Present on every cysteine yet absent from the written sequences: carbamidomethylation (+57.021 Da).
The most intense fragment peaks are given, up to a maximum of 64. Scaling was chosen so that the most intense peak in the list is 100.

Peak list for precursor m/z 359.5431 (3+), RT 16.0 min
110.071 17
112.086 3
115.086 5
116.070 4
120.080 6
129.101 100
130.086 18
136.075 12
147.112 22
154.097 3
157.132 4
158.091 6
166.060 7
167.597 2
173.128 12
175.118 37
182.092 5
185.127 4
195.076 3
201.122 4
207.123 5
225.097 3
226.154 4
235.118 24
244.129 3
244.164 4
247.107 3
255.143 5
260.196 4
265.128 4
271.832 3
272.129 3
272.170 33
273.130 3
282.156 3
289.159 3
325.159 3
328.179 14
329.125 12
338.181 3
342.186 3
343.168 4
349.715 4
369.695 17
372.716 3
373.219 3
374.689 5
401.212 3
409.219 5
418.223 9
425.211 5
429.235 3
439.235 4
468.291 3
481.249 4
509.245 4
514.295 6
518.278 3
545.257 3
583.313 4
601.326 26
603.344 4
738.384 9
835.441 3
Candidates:
- LKPHSLEPR: 0.99
Theoretical neutral mass: 1075.6138 Da; Mass error: -5.9 ppm; Backbone bonds with an ion: 7 of 8; From protein: RING finger protein unkempt homolog (UNK, Q9C0B0)
Ion assignments: 110.07: immonium H, 112.09: immonium R-17, 158.09: y1-17, 175.12: y1, 255.14: y2-17, 272.17: y2, 338.18: internal-HSL, 369.70: y6^2, 401.21: y3, 409.22: y7-18^2, 418.22: y7^2, 514.30: y4, 583.31: y5-18, 601.33: y5, 738.38: y6, 835.44: y7

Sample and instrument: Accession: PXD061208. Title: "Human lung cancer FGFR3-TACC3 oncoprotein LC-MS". Sample from Homo sapiens. The sample: strain: A549; material: cell lysate immunoprecipitate; extract: anti-FLAG immunoprecipitation. Proteolytic enzyme: trypsin. Setup: Orbitrap Exploris 480, HCD.